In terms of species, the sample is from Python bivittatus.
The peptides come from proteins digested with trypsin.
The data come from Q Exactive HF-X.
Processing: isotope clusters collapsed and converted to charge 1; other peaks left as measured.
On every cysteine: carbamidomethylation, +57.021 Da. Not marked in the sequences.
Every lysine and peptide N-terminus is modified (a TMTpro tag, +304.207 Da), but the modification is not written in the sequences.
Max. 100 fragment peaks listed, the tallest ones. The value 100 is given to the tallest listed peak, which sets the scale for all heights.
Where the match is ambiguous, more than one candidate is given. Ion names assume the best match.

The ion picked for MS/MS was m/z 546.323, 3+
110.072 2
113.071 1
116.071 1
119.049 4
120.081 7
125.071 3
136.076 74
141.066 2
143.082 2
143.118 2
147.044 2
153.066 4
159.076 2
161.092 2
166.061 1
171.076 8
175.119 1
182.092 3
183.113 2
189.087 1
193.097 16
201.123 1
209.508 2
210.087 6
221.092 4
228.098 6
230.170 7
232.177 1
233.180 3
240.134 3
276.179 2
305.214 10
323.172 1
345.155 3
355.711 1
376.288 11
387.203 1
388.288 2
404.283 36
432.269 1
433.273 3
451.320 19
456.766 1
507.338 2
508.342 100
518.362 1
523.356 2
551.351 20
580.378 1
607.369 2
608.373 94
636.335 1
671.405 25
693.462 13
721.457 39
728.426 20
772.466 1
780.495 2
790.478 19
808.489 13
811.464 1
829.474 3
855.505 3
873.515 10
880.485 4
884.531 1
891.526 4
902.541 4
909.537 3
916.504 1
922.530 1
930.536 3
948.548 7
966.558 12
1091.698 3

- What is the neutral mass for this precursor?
  With 1.00728 as the proton mass, (m/z − 1.00728) × 3 = 1635.947 Da.

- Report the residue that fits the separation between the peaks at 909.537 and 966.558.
  The observed gap, 57.021, agrees with the residue mass of glycine (G), 57.021.

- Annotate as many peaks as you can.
  m/z 451.320: y1 +K
m/z 508.342: y2 +G
m/z 671.405: y3 +Y
m/z 728.426: y4 +G
m/z 829.474: y5 +T
m/z 916.504: y6 +S
m/z 404.283: b1 +V
m/z 551.351: b2 +F
m/z 608.373: b3 +G
m/z 721.457: b4 +L
m/z 808.489: b5 +S
m/z 909.537: b6 +T
m/z 966.558: b7 +G
m/z 811.464: y5-H2O
m/z 790.478: b5-H2O
m/z 891.526: b6-H2O
m/z 948.548: b7-H2O
m/z 376.288: a1
m/z 523.356: a2
m/z 580.378: a3
m/z 693.462: a4
m/z 780.495: a5
m/z 141.066: internal TG-H2O
m/z 159.076: internal TG
m/z 161.092: internal ST-CO
m/z 171.076: internal ST-H2O
m/z 183.113: internal LS-H2O
m/z 189.087: internal ST
m/z 193.097: internal GY-CO
m/z 201.123: internal LS
m/z 221.092: internal GY
m/z 120.081: immonium F
m/z 136.076: immonium Y
m/z 305.214: tag ion

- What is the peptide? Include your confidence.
  VFGLSTGYGK [firm, 99%]

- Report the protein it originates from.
  14 kDa phosphohistidine phosphatase (PHPT1, A0A9F2WHF3), residues 85 to 94.